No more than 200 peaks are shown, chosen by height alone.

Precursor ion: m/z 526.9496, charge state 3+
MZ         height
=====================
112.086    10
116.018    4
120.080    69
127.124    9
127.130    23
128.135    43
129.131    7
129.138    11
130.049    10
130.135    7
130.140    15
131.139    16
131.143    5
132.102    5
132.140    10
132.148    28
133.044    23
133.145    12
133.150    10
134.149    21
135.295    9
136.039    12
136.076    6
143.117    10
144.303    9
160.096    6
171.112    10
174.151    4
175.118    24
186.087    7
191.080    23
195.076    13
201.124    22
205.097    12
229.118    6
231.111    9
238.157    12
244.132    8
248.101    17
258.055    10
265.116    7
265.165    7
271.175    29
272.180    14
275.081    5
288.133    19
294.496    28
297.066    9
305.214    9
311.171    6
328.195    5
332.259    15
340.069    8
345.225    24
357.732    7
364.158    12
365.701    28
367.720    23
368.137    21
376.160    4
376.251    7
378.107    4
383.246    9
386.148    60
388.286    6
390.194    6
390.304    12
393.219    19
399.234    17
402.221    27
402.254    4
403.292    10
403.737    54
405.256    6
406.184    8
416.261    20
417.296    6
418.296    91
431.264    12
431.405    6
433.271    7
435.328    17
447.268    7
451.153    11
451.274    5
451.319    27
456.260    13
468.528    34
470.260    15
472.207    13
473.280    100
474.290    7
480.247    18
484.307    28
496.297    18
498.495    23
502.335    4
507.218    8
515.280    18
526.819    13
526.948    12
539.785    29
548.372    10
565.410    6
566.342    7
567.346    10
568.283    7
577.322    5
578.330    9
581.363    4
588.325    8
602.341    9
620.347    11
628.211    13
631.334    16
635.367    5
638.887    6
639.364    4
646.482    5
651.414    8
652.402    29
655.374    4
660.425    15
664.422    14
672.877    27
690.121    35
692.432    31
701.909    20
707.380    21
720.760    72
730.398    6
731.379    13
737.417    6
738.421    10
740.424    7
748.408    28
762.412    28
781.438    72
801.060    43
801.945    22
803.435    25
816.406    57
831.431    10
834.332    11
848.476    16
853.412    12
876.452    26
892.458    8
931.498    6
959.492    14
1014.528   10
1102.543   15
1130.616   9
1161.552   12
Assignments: 175.118 = y1 +R; 345.225 = y3 +GI; 416.261 = y4 +A; 473.280 = y5 +G; 620.347 = y6 +F; 748.408 = y7 +Q; 1161.552 = y11; 418.296 = b1 +(tmtpro)-I; 578.330 = b2 +C(cam); 831.431 = b5 +D(-h2o)GV; 959.492 = b6 +Q; 271.175 = y2-NH3; 328.195 = y3-NH3; 399.234 = y4-NH3; 456.260 = y5-NH3; 731.379 = y7-NH3; 390.304 = a1; 803.435 = a5; 931.498 = a6; 526.948 = p^3+; 186.087 = int(GAG); 112.086 = R-NH3 immonium; 120.080 = F immonium; 133.044 = C(cam) immonium; 305.214 = whole tag; 127.124 = tag reporter; 127.130 = tag reporter; 128.135 = tag reporter; 129.131 = tag reporter; 129.138 = tag reporter; 130.135 = tag reporter; 130.140 = tag reporter; 131.139 = tag reporter; 131.143 = tag reporter; 132.140 = tag reporter; 132.148 = tag reporter; 133.145 = tag reporter; 133.150 = tag reporter; 134.149 = tag reporter
What it could be:
1. (tmtpro)-IC(cam)D(-h2o)GVQFGAGIR 0.85
2. something unlisted 0.15
Theoretical neutral mass: 1577.8309 Da
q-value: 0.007
Protein match: Sorting and assembly machinery component 50 homolog (SAMM50, Q9Y512)
Residues whose order the peaks leave open: D3-V5, G10-I11

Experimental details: The analysed material came from Homo sapiens. Sample conditions: run type: fraction series; material: spinal cord tissue; extract: high-pH reversed-phase peptide fraction; fraction: 86. Proteins were proteolysed with trypsin. Peptides were fragmented with HCD and the spectra were recorded on Orbitrap Astral.